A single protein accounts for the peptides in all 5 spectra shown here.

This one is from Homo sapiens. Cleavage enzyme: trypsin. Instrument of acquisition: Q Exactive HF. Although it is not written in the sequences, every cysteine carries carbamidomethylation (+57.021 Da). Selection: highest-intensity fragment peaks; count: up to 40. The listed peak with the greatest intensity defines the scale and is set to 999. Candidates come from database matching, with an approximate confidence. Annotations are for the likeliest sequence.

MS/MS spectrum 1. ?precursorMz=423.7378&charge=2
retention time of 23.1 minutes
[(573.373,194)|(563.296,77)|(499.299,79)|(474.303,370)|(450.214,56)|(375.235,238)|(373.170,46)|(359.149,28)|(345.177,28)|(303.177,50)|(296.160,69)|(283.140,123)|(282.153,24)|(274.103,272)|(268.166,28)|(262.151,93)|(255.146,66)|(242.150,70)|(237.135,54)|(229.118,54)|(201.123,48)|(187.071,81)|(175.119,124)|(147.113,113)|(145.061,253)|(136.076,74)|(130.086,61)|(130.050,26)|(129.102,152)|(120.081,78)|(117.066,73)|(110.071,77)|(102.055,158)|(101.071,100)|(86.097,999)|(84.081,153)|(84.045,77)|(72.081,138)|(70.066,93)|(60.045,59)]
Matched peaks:
60.045: a1
72.081: V immonium
84.045: E-H2O immonium
86.097: L/I immonium
102.055: E immonium
117.066: a2
145.061: b2
175.119: y1
187.071: internal-GE
201.123: internal-LS
229.118: internal-EV
262.151: y2
274.103: b3
345.177: a4
373.170: b4
375.235: y3
474.303: y4
573.373: y5
Likeliest peptide: SGEVVLSR (high)

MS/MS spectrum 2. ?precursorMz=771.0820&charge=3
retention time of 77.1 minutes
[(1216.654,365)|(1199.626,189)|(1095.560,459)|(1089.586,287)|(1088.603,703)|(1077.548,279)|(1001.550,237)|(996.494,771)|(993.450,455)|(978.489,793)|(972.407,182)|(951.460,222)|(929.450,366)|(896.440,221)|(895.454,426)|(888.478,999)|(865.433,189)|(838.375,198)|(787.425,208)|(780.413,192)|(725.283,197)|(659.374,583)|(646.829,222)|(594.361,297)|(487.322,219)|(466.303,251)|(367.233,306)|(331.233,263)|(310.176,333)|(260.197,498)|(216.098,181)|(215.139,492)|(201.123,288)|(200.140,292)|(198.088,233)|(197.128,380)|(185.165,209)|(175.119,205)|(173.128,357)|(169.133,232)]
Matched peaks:
169.133: a2
173.128: internal-TV-CO
197.128: b2
198.088: internal-QS-H2O
200.140: internal-AK
201.123: internal-TV
215.139: internal-LT
216.098: internal-QS
260.197: y2
331.233: y3
367.233: b4
466.303: b5
487.322: y5
594.361: b6
659.374: y7
780.413: b8
787.425: y8
888.478: y9
895.454: b9
978.489: b10-H2O
996.494: b10
1001.550: y10
1077.548: b11-H2O
1088.603: y11
1095.560: b11
1199.626: y12-NH3
1216.654: y12
Likeliest peptide: VPVAVQGEDTVQSLTQGDGVAKL (fairly high)

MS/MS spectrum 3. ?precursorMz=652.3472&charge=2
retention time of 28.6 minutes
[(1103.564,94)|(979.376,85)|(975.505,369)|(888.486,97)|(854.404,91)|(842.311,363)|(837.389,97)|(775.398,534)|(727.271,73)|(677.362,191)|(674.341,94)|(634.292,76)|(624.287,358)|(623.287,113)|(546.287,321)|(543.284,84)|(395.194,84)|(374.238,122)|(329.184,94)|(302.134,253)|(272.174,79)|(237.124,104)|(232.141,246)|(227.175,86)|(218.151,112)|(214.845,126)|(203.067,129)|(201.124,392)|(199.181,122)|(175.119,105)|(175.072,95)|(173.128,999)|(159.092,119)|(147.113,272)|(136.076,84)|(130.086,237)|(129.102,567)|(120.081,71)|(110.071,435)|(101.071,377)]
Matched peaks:
101.071: Q immonium
129.102: y1-H2O
130.086: y1-NH3
147.113: y1
173.128: a2
201.124: b2
218.151: y2
329.184: b3
374.238: y4
543.284: y11-H2O 2+
546.287: y6
674.341: y7
775.398: y8
888.486: y9
975.505: y10
1103.564: y11
Likeliest peptide: TVQSLTQGDGVAK (high)

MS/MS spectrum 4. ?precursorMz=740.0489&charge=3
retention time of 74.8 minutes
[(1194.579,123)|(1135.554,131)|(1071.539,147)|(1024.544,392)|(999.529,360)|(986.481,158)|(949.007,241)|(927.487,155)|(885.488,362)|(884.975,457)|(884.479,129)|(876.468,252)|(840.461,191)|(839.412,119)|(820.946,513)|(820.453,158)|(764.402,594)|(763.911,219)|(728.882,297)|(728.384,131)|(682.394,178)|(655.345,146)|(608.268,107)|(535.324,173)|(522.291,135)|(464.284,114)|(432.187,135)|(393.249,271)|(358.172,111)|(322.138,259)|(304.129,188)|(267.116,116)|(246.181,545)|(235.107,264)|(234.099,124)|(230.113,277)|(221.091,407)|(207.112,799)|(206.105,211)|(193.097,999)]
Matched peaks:
193.097: a2
221.091: b2
230.113: internal-TQ
246.181: y2
304.129: b3-H2O
322.138: b3
358.172: internal-TQQ
393.249: y3
432.187: b4-H2O
464.284: y4
535.324: y5
655.345: y12 2+
682.394: y6
728.882: y13 2+
764.402: y14 2+
820.946: y15 2+
840.461: y8
876.468: y16-NH3 2+
884.975: y16 2+
927.487: y9
949.007: y17 2+
999.529: y18 2+
1024.544: y10
1194.579: b10
Likeliest peptide: GYTQQLAFRQ[Deamidated]PSSAFAAFVK (fairly high) / GYTQQ[Deamidated]LAFRQPSSAFAAFVK (very low)

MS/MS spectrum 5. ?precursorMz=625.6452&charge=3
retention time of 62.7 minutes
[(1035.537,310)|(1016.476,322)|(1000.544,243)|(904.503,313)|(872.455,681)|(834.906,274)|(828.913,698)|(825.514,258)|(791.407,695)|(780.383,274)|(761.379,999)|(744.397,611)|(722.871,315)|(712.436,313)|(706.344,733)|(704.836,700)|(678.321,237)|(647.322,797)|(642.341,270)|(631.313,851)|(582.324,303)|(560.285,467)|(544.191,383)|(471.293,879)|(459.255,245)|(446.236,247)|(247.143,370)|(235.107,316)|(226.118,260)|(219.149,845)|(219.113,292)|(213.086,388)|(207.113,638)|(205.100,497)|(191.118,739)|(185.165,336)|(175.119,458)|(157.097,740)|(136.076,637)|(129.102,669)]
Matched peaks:
175.119: y1
191.118: a2
219.113: b2
446.236: y4
544.191: internal-PDTDD
560.285: y5
631.313: y6
706.344: b13-H2O 2+
722.871: y13 2+
744.397: y7
780.383: y14 2+
828.913: y15 2+
872.455: y8
1000.544: y9
Likeliest peptide: FAPDTDDLKQLANGVDR (high)

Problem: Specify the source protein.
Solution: Complement C3 (C3, P01024).